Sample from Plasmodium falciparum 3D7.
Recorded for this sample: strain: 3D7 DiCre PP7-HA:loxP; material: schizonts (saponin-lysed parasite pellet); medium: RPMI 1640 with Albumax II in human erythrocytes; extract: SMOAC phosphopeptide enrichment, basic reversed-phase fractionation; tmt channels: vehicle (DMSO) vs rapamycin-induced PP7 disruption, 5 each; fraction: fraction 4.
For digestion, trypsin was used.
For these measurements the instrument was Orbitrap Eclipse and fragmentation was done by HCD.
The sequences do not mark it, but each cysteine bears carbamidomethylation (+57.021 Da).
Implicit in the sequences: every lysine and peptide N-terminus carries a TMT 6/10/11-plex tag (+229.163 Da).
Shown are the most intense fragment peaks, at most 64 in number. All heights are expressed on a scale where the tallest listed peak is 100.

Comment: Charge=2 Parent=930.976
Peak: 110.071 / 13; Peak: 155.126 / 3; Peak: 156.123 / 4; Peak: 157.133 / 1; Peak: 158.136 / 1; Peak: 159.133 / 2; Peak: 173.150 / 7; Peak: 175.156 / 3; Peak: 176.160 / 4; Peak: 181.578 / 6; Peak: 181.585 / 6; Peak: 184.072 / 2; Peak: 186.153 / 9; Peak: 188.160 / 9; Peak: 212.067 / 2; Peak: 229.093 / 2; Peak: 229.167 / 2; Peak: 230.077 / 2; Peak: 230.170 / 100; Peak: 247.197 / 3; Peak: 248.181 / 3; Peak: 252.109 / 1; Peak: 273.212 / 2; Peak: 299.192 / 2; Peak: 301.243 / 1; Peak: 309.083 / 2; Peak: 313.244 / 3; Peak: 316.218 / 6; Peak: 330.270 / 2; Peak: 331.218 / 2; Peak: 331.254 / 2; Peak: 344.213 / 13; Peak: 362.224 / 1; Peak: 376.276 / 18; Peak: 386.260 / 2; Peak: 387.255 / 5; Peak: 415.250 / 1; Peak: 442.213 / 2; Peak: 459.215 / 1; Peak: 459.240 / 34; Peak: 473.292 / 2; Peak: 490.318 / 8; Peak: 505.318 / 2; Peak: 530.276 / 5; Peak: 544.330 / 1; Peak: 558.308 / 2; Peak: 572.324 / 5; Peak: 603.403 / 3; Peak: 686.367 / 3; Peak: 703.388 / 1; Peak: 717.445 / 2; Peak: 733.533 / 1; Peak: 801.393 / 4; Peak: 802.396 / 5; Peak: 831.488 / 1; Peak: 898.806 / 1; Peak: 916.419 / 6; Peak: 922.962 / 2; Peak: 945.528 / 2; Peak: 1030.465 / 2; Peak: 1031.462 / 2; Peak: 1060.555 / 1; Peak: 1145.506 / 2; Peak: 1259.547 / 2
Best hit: NDINDDNNNLNK
Confidence: 99%
Mods: only the fixed ones
Formula: C70[13C]8H127N21[15N]2O29
Cleavages seen: 11 of 11
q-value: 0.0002
Protein match: Elongation factor Ts, mitochondrial (PF3D7_1442800, Q8IL43)
Species: Plasmodium falciparum
Neutral mass: 1859.937 Da
Stretches of unproven order: none
Annotation:
m/z 230.170: cleaved tag
m/z 316.218: a(1)
m/z 344.213: b(1)
m/z 376.276: y(1)
m/z 442.213: b(2)-NH3
m/z 459.240: b(2)
m/z 473.292: y(2)-NH3
m/z 490.318: y(2)
m/z 544.330: a(3)
m/z 572.324: b(3)
m/z 603.403: y(3)
m/z 686.367: b(4)
m/z 717.445: y(4)
m/z 801.393: b(5)
m/z 831.488: y(5)
m/z 916.419: b(6)
m/z 945.528: y(6)
m/z 1030.465: b(7)
m/z 1031.462: b(7) iso1
m/z 1060.555: y(7)